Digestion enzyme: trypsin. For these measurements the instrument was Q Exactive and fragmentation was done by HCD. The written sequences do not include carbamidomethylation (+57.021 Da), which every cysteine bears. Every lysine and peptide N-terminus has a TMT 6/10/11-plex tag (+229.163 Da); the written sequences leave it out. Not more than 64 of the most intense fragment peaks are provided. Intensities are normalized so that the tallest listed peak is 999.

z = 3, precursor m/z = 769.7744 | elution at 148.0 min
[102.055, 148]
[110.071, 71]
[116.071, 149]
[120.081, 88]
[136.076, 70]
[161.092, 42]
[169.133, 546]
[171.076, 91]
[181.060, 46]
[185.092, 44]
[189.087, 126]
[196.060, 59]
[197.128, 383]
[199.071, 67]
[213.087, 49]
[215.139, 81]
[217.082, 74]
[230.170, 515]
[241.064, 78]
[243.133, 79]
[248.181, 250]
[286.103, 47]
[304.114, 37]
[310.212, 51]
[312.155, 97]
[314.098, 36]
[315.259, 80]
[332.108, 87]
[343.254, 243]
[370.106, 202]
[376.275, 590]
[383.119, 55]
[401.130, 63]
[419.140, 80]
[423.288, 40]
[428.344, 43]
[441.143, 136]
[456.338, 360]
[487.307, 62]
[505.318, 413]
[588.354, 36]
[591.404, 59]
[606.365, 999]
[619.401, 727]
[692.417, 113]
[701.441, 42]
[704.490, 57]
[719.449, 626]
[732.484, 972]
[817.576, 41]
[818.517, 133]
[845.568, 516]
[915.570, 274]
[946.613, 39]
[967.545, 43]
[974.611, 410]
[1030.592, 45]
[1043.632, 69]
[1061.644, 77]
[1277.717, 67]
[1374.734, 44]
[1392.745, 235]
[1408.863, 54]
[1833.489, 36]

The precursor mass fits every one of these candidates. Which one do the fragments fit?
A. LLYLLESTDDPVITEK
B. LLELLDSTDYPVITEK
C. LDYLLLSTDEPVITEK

Answer A: LLYLLESTDDPVITEK. Series b and y, matched ions: 16 for A, 9 for B and 8 for C.

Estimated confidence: very strong
Marked peaks:
* 102.055 = Imm-E
* 136.076 = Imm-Y
* 161.092 = internal-ST-CO
* 169.133 = internal-PV-CO
* 171.076 = internal-ST-H2O
* 185.092 = internal-DP-CO
* 189.087 = internal-ST
* 197.128 = internal-PV
* 199.071 = internal-ES-H2O
* 213.087 = internal-DP
* 215.139 = internal-IT
* 217.082 = internal-ES
* 230.170 = whole tag
* 243.133 = internal-LE
* 286.103 = internal-STD-H2O
* 304.114 = internal-STD
* 310.212 = internal-PVI
* 312.155 = internal-DPV
* 314.098 = internal-TDD-H2O
* 315.259 = a1
* 332.108 = internal-TDD
* 343.254 = b1
* 376.275 = y1
* 419.140 = internal-STDD
* 428.344 = a2
* 456.338 = b2
* 487.307 = y2-H2O
* 505.318 = y2
* 588.354 = y3-H2O
* 591.404 = a3
* 606.365 = y3
* 619.401 = b3
* 701.441 = y4-H2O
* 704.490 = a4
* 719.449 = y4
* 732.484 = b4
* 817.576 = a5
* 818.517 = y5
* 845.568 = b5
* 915.570 = y6
* 946.613 = a6
* 974.611 = b6
* 1030.592 = y7
* 1043.632 = b7-H2O
* 1061.644 = b7
* 1277.717 = b9
* 1374.734 = b10-H2O
* 1392.745 = b10